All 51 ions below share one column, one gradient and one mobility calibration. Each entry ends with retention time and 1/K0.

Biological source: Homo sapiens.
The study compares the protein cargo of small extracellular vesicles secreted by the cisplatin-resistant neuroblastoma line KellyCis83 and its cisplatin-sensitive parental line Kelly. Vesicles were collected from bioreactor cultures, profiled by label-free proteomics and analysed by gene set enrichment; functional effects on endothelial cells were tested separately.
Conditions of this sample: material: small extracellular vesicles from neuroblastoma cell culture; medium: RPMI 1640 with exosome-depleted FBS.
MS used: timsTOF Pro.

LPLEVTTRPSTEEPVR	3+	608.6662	25.2	0.880
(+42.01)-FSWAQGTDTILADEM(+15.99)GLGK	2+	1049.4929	51.8	1.183
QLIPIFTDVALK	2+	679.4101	50.5	0.986
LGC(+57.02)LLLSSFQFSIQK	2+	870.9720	52.4	1.133
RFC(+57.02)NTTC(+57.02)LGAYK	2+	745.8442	16.8	0.999
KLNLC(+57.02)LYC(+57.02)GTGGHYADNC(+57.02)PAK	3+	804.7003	24.1	1.012
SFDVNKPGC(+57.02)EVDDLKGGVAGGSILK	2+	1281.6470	32.5	1.267
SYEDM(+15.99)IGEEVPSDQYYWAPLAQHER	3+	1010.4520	40.7	1.004
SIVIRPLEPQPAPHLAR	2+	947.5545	27.2	1.155
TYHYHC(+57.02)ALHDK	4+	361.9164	7.7	0.711
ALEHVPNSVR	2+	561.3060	12.9	0.892
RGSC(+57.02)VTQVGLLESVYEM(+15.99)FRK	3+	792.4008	43.3	1.014
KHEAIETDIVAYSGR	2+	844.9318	21.0	1.083
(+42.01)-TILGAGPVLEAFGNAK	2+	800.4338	42.2	1.029
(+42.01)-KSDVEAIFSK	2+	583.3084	26.6	0.910
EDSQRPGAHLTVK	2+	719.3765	10.0	0.996
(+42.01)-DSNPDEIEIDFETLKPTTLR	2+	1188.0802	47.7	1.340
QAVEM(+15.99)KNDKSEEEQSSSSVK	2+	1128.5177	7.7	1.173
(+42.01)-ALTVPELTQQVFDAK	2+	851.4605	50.6	1.141
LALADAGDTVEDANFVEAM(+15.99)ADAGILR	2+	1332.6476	48.9	1.339
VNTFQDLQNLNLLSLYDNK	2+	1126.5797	53.9	1.242
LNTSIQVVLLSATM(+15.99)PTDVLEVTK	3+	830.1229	55.7	0.954
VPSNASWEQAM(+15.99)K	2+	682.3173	16.1	0.949
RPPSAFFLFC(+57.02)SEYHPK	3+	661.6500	32.4	0.888
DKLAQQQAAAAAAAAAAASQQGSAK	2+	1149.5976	27.0	1.228
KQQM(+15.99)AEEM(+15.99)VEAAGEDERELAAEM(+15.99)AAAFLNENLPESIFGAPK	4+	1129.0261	53.4	1.252
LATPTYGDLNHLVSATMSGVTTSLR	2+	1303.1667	52.8	1.342
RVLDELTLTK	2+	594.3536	25.6	0.912
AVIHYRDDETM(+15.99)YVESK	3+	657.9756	17.3	0.893
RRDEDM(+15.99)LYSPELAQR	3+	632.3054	18.9	0.848
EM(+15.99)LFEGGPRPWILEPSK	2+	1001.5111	40.5	1.173
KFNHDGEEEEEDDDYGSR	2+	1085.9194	10.5	1.132
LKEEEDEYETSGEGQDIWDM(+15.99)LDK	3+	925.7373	36.0	0.961
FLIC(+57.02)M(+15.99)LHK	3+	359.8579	23.1	0.680
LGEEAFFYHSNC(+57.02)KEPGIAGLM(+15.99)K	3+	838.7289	32.3	1.004
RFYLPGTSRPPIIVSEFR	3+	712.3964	38.2	0.938
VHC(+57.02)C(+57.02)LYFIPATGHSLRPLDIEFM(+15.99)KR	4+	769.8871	37.3	0.972
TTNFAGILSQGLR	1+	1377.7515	41.5	1.123
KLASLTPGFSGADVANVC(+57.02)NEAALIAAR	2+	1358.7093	43.8	1.357
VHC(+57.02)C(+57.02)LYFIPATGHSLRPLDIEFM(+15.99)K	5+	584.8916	40.4	0.919
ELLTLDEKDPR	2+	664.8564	22.9	1.005
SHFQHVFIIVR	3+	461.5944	24.8	0.833
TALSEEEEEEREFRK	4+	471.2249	17.6	0.754
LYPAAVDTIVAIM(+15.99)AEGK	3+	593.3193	45.1	0.925
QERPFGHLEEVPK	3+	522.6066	18.4	0.863
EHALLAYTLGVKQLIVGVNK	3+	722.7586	43.1	1.012
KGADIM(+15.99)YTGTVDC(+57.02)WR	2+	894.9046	25.4	1.081
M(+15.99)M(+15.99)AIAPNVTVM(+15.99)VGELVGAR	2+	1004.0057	42.7	1.172
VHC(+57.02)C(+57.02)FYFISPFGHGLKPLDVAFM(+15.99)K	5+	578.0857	45.7	0.903
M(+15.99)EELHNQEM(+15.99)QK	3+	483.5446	8.8	0.794
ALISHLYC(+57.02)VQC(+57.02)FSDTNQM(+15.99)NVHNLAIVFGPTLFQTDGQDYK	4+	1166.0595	52.0	1.309